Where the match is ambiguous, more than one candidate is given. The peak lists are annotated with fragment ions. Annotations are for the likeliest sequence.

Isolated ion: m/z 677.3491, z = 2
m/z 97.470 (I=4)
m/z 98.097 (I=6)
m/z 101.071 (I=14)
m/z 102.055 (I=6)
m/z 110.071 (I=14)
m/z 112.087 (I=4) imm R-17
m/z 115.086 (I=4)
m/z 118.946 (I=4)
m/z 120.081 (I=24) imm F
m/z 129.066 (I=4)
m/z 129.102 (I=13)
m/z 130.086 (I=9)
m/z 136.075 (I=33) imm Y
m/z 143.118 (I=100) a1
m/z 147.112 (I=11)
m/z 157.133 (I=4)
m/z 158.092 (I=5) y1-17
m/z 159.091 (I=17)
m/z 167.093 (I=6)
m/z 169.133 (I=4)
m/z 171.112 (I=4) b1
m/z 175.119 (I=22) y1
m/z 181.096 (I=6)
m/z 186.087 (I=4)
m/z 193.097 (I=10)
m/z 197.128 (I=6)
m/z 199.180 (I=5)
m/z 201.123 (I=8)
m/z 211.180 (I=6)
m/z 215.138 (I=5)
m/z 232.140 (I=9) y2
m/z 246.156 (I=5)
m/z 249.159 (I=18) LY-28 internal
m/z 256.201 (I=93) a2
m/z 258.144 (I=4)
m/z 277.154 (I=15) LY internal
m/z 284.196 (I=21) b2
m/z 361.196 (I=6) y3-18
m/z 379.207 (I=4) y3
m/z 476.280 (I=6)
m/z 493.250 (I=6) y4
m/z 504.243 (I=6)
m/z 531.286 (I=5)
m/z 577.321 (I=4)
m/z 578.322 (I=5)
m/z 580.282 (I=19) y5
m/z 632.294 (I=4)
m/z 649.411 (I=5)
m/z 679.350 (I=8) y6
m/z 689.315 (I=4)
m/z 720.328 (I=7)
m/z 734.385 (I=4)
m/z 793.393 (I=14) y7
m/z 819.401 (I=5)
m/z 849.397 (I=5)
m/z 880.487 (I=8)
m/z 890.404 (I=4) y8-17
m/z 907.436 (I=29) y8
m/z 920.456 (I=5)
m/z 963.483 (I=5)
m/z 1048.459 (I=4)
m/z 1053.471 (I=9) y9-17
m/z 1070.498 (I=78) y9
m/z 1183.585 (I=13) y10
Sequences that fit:
  [Carbamidomethyl]-LLYNNVSNFGR (0.80)

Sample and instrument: This one is from Mus musculus. Recorded for this sample: genotype: wild type. Digestion was done with trypsin. Instrument used: Q Exactive Plus. Fragmentation used: HCD.